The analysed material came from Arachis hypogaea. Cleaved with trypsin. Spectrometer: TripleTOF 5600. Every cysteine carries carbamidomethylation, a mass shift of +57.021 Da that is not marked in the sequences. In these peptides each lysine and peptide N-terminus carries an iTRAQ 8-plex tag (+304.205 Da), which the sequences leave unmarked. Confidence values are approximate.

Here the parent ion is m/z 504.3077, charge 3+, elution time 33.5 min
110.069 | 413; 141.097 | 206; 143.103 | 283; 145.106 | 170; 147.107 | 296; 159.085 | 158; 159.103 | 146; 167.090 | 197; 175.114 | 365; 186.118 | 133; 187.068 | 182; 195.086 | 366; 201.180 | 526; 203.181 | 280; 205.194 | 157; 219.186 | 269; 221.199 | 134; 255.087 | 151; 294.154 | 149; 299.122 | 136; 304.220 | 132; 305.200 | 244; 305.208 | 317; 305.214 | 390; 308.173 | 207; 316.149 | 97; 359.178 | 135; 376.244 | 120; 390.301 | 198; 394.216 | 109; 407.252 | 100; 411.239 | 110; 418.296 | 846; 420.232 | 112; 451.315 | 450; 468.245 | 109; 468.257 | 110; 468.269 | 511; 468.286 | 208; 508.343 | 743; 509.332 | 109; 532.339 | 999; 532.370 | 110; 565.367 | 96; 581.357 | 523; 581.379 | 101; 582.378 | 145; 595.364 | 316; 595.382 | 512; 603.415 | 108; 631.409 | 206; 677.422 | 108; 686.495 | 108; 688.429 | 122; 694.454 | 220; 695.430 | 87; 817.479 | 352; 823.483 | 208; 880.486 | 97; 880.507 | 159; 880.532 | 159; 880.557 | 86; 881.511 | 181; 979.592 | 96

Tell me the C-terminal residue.
R (arginine).

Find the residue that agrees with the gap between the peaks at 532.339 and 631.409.
Between the peaks lies a gap of 99.070, matching valine (V), for which the residue mass is 99.068.

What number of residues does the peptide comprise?
Number of residues: 11.

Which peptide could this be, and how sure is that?
#1 INVGELLGHVR | 99%

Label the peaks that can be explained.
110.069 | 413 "immonium H"; 141.097 | 206 "unassigned"; 143.103 | 283 "unassigned"; 145.106 | 170 "unassigned"; 147.107 | 296 "unassigned"; 159.085 | 158 "unassigned"; 159.103 | 146 "unassigned"; 167.090 | 197 "unassigned"; 175.114 | 365 "unassigned"; 186.118 | 133 "unassigned"; 187.068 | 182 "unassigned"; 195.086 | 366 "unassigned"; 201.180 | 526 "unassigned"; 203.181 | 280 "unassigned"; 205.194 | 157 "unassigned"; 219.186 | 269 "unassigned"; 221.199 | 134 "unassigned"; 255.087 | 151 "unassigned"; 294.154 | 149 "unassigned"; 299.122 | 136 "unassigned"; 304.220 | 132 "unassigned"; 305.200 | 244 "unassigned"; 305.208 | 317 "unassigned"; 305.214 | 390 "intact tag"; 308.173 | 207 "int LGH"; 316.149 | 97 "unassigned"; 359.178 | 135 "unassigned"; 376.244 | 120 "unassigned"; 390.301 | 198 "a1"; 394.216 | 109 "y3-NH3"; 407.252 | 100 "unassigned"; 411.239 | 110 "y3"; 418.296 | 846 "b1"; 420.232 | 112 "unassigned"; 451.315 | 450 "unassigned"; 468.245 | 109 "unassigned"; 468.257 | 110 "unassigned"; 468.269 | 511 "y4"; 468.286 | 208 "unassigned"; 508.343 | 743 "unassigned"; 509.332 | 109 "unassigned"; 532.339 | 999 "b2"; 532.370 | 110 "unassigned"; 565.367 | 96 "unassigned"; 581.357 | 523 "y5"; 581.379 | 101 "unassigned"; 582.378 | 145 "unassigned"; 595.364 | 316 "unassigned"; 595.382 | 512 "unassigned"; 603.415 | 108 "a3"; 631.409 | 206 "b3"; 677.422 | 108 "y6-NH3"; 686.495 | 108 "unassigned"; 688.429 | 122 "b4"; 694.454 | 220 "unassigned"; 695.430 | 87 "unassigned"; 817.479 | 352 "b5"; 823.483 | 208 "y7"; 880.486 | 97 "unassigned"; 880.507 | 159 "y8"; 880.532 | 159 "unassigned"; 880.557 | 86 "unassigned"; 881.511 | 181 "unassigned"; 979.592 | 96 "unassigned"

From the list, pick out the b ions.
b1, b2, b3, b4 and b5.

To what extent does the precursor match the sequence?
Computed m/z 504.3051, giving +5.2 ppm error.

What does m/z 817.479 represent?
That peak, m/z 817.479, is b5: the first 5 residues (INVGE), charge 1+.

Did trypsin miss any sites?
No site was missed.